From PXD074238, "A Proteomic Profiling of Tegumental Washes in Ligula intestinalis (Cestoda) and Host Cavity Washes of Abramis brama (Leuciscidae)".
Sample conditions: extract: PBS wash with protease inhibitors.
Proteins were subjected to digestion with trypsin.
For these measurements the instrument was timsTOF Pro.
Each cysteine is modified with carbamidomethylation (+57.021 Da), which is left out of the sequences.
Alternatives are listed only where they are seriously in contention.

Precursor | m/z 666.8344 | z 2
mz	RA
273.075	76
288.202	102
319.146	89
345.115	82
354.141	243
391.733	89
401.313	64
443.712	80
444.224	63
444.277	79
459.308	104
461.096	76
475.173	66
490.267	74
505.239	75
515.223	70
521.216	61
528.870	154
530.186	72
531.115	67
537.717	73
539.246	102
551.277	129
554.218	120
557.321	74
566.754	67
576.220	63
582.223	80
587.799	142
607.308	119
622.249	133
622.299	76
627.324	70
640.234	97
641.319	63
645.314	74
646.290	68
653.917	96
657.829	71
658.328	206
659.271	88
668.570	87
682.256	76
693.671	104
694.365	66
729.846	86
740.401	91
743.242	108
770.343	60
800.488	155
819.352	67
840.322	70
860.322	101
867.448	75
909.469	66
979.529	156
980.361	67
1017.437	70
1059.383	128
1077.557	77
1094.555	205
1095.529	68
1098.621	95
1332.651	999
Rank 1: THDGQTEYLIR, 0.90
Modified residues: none | Precursor error: +5.5 ppm | Bonds covered: 3 of 10 | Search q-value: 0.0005 | Neutral mass: 1331.654 Da
Peaks accounted for:
* 288.20 = y2
* 979.53 = y8
* 490.27 = y8(2+)
* 1094.56 = y9
* 354.14 = b3
* 607.31 = y10-H2O(2+)
* 521.22 = b5-H2O
* 657.83 = p-H2O(2+)
* 658.33 = p-NH3(2+)